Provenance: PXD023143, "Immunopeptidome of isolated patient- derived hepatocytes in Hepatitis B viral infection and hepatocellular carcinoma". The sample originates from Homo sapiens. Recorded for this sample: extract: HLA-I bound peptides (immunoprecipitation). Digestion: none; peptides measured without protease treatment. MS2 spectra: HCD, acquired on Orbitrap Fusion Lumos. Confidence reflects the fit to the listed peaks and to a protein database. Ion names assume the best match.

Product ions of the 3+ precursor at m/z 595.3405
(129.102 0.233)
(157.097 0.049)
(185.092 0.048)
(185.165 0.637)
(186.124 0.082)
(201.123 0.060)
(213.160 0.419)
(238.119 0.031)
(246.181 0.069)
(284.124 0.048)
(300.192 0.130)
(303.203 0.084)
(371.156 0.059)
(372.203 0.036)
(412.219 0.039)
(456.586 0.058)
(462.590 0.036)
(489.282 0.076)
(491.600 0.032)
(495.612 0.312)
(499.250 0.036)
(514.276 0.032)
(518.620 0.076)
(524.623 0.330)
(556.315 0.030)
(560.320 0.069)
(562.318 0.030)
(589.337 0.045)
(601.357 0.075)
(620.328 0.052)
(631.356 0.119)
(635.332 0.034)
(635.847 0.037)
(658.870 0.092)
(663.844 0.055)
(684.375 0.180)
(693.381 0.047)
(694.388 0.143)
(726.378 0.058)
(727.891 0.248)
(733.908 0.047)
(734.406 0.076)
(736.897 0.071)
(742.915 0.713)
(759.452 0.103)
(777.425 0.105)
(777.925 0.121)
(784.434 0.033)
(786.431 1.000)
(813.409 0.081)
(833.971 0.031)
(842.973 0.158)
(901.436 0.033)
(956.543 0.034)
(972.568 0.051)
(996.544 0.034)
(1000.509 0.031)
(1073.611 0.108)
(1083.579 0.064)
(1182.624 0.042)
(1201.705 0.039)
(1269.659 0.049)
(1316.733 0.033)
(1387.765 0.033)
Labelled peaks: 246.181 is y(2)+ +KV, 303.203 is y(3)+ +G, 489.282 is y(4)+ +W, 560.320 is y(5)+ +A, 631.356 is y(6)+ +A, 759.452 is y(7)+ +K, 972.568 is y(9)+ +NV, 1073.611 is y(10)+ +T, 1201.705 is y(11)+ +K, 601.357 is y(11)++, 1316.733 is y(12)+ +D, 658.870 is y(12)++, 1387.765 is y(13)+ +A, 694.388 is y(13)++, 742.915 is y(14)++ +P, 495.612 is y(14)+++, 786.431 is y(15)++ +S, 524.623 is y(15)+++, 842.973 is y(16)++ +L, 562.318 is y(16)+++, 213.160 is b(2)+ +VL, 300.192 is b(3)+ +S, 833.971 is b(16)++, 733.908 is y(14)-H2O++, 734.406 is y(14)-NH3++, 777.425 is y(15)-H2O++, 777.925 is y(15)-NH3++, 185.165 is a(2)+, 589.337 is prec-H2O+++, 157.097 is internal SP-CO, 185.092 is internal SP, 186.124 is internal GK, 201.123 is internal LS, 284.124 is internal PAD, 371.156 is internal SPAD, 372.203 is internal WGK, 412.219 is internal PADK
Suggested sequence: VLSPADKTNVKAAWGKV, probability 0.99
Precursor mass error: +0.3 ppm
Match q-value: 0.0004
From protein: Hemoglobin subunit alpha (HBA1, P69905)
Observed mass: 1783.000 Da